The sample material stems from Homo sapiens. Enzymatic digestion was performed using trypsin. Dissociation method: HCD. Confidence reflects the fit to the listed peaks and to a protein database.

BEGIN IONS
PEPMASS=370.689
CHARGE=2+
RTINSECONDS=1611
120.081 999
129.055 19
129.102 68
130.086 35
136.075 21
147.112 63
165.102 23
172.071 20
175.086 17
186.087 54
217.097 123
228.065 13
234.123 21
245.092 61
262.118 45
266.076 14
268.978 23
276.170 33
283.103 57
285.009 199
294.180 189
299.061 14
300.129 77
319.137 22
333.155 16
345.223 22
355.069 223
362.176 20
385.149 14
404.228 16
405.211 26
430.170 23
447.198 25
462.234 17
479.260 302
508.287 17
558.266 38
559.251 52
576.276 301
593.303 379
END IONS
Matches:
1. FNGQFK | 0.98
Mods: none
Chemical formula: C35H49N9O9
Taxon: Homo sapiens
Residues whose order the peaks leave open: none
Peaks accounted for:
* 120.081 = Imm-F
* 593.303 = y5
* 479.260 = y4
* 576.276 = y5-NH3
* 294.180 = y2
* 300.129 = int NGQ
* 129.102 = y1-H2O
* 147.112 = y1
* 245.092 = b2-NH3
* 186.087 = int GQ
* 262.118 = b2
* 130.086 = y1-NH3
* 276.170 = y2-H2O
* 405.211 = y3-NH3
* 447.198 = b4
* 430.170 = b4-NH3
* 319.137 = b3
* 234.123 = a2
* 362.176 = p-NH3++
* 172.071 = int NG
* 462.234 = y4-NH3
* 333.155 = int GQF
* 404.228 = y3-H2O